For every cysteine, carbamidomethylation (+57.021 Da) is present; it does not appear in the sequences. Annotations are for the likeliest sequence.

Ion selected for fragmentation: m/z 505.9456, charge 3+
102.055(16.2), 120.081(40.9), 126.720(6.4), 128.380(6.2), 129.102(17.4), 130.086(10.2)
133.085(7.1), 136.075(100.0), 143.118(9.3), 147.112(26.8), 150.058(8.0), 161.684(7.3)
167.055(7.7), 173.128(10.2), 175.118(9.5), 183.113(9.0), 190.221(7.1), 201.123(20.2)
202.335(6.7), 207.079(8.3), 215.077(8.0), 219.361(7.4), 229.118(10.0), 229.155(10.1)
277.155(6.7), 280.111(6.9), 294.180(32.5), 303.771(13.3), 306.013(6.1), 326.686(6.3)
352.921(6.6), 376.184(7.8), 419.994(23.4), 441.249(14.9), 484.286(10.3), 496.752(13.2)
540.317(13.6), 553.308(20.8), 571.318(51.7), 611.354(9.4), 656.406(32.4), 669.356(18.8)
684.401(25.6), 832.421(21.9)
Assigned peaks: y1 147.112, y2 294.180, y3 441.249, y4 540.317, y5 669.356, y6 832.421, b4 484.286, b5 571.318, b6 684.401, y1-H2O 129.102, y1-NH3 130.086, y2-NH3 277.155, b5-H2O 553.308, a6 656.406, int SI-CO 173.128, int SI-H2O 183.113, int SI 201.123, int EV 229.118, int EVF 376.184, Imm-E 102.055, Imm-F 120.081, Imm-Y 136.075
Candidate peptides:
1. LRDVSIYEVFFK [almost certain, 99%]
Monoisotopic mass: 1514.8133 Da | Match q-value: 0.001

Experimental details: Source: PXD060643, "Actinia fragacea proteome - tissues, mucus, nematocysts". Derived from Actinia fragacea. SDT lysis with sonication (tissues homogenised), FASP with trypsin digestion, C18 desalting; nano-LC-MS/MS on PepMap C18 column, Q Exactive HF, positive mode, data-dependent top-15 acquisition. The digest was prepared with trypsin. For these measurements the instrument was Q Exactive HF.